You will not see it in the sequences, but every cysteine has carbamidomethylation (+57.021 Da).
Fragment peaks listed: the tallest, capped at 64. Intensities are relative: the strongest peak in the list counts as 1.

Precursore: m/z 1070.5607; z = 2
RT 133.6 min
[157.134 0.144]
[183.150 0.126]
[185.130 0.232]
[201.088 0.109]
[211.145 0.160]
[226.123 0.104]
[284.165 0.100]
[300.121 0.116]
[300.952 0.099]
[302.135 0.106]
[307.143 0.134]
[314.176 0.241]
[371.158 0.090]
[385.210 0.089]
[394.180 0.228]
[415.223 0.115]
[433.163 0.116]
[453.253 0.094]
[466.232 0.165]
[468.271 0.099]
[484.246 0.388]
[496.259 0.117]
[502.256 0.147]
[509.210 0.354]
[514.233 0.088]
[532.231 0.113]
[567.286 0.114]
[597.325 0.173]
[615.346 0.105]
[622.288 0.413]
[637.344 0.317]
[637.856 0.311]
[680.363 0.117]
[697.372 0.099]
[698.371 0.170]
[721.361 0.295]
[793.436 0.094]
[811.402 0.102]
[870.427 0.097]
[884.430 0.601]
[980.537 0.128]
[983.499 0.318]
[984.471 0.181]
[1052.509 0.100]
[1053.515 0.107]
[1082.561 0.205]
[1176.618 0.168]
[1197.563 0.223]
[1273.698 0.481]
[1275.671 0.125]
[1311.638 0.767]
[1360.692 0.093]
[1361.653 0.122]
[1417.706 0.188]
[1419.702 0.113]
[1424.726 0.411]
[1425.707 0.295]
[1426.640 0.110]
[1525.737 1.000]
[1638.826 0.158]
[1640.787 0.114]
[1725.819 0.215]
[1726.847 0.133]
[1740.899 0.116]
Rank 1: IAETSITINDVVYVIDSCK - very strong
Modifications: only the fixed ones; Molecular formula: C93H154N22O33S; Theoretical neutral mass: 2139.0769 Da; Share of listed intensity explained: 46%; Source protein: ATP-dependent RNA helicase A (DHX9, Q08211)
Explained peaks: 157.134 a2 | 185.130 b2 | 201.088 int AE | 302.135 int AET | 307.143 y2 | 314.176 b3 | 394.180 y3 | 415.223 b4 | 484.246 b5-H2O | 502.256 b5 | 509.210 y4 | 597.325 b6-H2O | 615.346 b6 | 622.288 y5 | 698.371 b7-H2O | 721.361 y6 | 811.402 y14-NH3++ | 884.430 y7 | 983.499 y8 | 1082.561 y9 | 1311.638 y11 | 1424.726 y12 | 1638.826 y14

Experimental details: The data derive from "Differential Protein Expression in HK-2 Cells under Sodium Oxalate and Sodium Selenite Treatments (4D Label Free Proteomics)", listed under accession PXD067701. The specimen is from Homo sapiens. Experimental condition: strain: HK-2; material: cells; treatment: sodium oxalate. Digestion of the proteins employed trypsin. The measurements used Q Exactive as the mass spectrometer and HCD for fragmentation.